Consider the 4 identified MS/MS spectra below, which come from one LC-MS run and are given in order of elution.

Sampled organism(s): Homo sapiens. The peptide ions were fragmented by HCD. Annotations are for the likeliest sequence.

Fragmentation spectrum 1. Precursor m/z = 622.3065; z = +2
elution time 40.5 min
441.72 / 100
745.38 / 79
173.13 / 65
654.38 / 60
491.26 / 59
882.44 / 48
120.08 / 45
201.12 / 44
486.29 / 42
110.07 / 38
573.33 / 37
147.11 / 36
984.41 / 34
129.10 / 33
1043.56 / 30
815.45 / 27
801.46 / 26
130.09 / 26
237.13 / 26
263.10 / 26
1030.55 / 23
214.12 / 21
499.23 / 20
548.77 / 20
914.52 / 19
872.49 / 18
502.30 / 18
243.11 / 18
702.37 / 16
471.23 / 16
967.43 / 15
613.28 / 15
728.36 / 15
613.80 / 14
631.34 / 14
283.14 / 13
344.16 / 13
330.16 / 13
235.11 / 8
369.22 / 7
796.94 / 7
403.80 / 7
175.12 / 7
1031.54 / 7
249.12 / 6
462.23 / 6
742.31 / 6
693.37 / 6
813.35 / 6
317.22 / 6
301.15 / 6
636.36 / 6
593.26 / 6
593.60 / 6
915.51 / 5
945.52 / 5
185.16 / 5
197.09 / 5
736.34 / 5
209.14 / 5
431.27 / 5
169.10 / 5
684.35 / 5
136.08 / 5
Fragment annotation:
- y1 +K, 147.11
- y3 +GI, 317.22
- y5 +AN, 502.30
- y6 +E, 631.34
- y7 +N, 745.38
- y8 +H, 882.44
- y8^2, 441.72
- y9^2 +V, 491.26
- y10^2 +D, 548.77
- b2 +FD, 263.10
- b4 +VH, 499.23
- b6 +NE, 742.31
- b7 +A, 813.35
- b9 +NG, 984.41
- y1-H2O, 129.10
- y1-NH3, 130.09
- y7-NH3, 728.36
- b3-H2O, 344.16
- a2, 235.11
- a4, 471.23
- prec-NH3^2, 613.80
- internal VH-CO, 209.14
- internal VH, 237.13
- internal ANG, 243.11
- Imm-H, 110.07
- Imm-F, 120.08
ID: FDVHNEANGIK - 0.99
Molecular formula: C54H82N16O18; Matched intensity: 54%; Protein's organism: Homo sapiens

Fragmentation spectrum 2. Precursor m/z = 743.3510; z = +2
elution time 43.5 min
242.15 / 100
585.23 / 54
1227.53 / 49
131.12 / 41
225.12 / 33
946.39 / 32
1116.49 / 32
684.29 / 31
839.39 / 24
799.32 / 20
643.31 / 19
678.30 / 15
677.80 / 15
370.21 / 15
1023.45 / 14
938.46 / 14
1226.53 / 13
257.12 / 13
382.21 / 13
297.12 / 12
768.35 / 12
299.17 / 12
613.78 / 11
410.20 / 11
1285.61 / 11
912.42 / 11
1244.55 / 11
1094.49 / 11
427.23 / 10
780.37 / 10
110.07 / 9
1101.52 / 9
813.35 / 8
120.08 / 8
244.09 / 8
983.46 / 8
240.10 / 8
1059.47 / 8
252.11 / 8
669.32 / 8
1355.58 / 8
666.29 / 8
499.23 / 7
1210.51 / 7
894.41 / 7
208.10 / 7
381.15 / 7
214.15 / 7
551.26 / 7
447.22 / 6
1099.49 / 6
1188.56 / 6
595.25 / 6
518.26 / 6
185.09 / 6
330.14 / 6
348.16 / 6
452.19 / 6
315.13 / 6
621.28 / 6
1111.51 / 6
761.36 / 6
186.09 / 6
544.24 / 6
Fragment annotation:
- y5, 585.23
- y6 +V, 684.29
- y7 +D, 799.32
- y8 +F, 946.39
- y9 +L, 1059.47
- y10 +G, 1116.49
- y11 +Q, 1244.55
- b2 +IQ, 242.15
- b3 +Q, 370.21
- b4 +G, 427.23
- y2-H2O, 186.09
- y3-H2O, 315.13
- y6-H2O, 666.29
- y11-H2O, 1226.53
- y11-NH3, 1227.53
- y11-H2O^2, 613.78
- y12-NH3, 1355.58
- y12-H2O^2, 677.80
- b2-NH3, 225.12
- b4-NH3, 410.20
- a2, 214.15
- internal QQ, 257.12
- internal QGL, 299.17
- internal FDVH, 499.23
- Imm-H, 110.07
- Imm-F, 120.08
- y12-H2O^2+i, 678.30
ID: IQQGLFDVHN(deam)EAN - 0.90 / IQQGLFDVHNEAN(deam) - 0.10
Molecular formula: C64H96N18O23; Matched intensity: 60%; Protein's organism: Homo sapiens

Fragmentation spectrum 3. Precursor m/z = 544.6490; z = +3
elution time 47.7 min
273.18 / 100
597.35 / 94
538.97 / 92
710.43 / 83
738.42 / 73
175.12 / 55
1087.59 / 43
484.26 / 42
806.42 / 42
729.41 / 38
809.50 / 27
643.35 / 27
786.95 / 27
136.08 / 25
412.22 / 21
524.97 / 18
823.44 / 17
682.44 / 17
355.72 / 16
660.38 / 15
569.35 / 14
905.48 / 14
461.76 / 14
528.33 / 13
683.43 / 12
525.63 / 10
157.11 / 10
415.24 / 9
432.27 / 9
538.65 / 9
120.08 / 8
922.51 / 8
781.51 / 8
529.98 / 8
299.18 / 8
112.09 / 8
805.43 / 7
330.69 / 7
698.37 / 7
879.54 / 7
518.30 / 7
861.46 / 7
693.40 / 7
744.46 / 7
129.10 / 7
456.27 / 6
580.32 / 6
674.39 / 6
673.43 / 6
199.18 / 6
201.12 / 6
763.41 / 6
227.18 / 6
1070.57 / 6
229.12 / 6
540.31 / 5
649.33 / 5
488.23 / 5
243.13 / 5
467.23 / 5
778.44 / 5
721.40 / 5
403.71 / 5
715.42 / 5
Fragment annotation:
- y1 +R, 175.12
- y3 +TR, 432.27
- y4^2 +I, 273.18
- y5 +D, 660.38
- y5^2, 330.69
- y6 +Y, 823.44
- y6^2, 412.22
- y7 +V, 922.51
- y7^2, 461.76
- y8^2 +L, 518.30
- y12^2, 674.39
- y14^2 +GA, 738.42
- b6, 484.26
- b7 +L, 597.35
- b7^2, 299.18
- b8 +L, 710.43
- b8^2, 355.72
- b9 +V, 809.50
- b11 +YD, 1087.59
- b14^2 +ITR, 729.41
- y1-H2O, 157.11
- y3-NH3, 415.24
- y4-NH3, 528.33
- y5-NH3, 643.35
- y6-H2O, 805.43
- y6-NH3, 806.42
- y6-NH3^2, 403.71
- y7-NH3, 905.48
- b6-NH3, 467.23
- b7-NH3, 580.32
- b8-NH3, 693.40
- b11-NH3, 1070.57
- a6, 456.27
- a7, 569.35
- a8, 682.44
- a9, 781.51
- prec-H2O^3, 538.65
- prec-NH3^3, 538.97
- internal LL-CO, 199.18
- internal DI-CO, 201.12
- internal LL, 227.18
- internal DI, 229.12
- Imm-R-NH3, 112.09
- Imm-Y, 136.08
ID: RGAAGALLVYDITRR - 0.99
Molecular formula: C71H122N24O20; Matched intensity: 86%

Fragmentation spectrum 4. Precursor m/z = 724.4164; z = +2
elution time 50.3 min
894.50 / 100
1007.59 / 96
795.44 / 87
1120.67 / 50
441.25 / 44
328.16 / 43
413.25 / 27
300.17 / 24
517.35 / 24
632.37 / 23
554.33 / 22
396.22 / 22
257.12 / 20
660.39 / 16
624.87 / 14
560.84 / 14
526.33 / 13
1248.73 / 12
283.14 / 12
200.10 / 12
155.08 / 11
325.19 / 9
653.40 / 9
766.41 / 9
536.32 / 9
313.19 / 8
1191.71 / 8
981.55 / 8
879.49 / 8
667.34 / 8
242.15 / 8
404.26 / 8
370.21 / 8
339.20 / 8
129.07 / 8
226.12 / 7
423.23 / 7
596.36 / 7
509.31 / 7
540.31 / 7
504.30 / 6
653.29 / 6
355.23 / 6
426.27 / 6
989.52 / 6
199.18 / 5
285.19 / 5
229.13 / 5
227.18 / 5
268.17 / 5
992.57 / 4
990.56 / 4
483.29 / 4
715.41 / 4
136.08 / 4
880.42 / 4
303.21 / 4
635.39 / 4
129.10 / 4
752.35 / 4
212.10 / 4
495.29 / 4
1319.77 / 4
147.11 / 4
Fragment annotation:
- y1 +K, 147.11
- y2 +R, 303.21
- y3 +T, 404.26
- y4 +I, 517.35
- y5 +D, 632.37
- y6 +Y, 795.44
- y7 +V, 894.50
- y8 +L, 1007.59
- y8^2, 504.30
- y9 +L, 1120.67
- y9^2, 560.84
- y10 +A, 1191.71
- y10^2, 596.36
- b3 +ANA, 257.12
- b4 +A, 328.16
- b5 +L, 441.25
- b6 +L, 554.33
- b7 +V, 653.40
- y1-H2O, 129.10
- y8-NH3, 990.56
- y8-H2O^2, 495.29
- b5-H2O, 423.23
- b6-H2O, 536.32
- b7-H2O, 635.39
- a3, 229.13
- a4, 300.17
- a5, 413.25
- a6, 526.33
- prec-H2O^2, 715.41
- internal LL-CO, 199.18
- internal LL, 227.18
- internal NAAL, 370.21
- Imm-Y, 136.08
ID: ANAALLVYDITRK - 0.99
Molecular formula: C65H110N18O19; Matched intensity: 74%; Protein's organism: Homo sapiens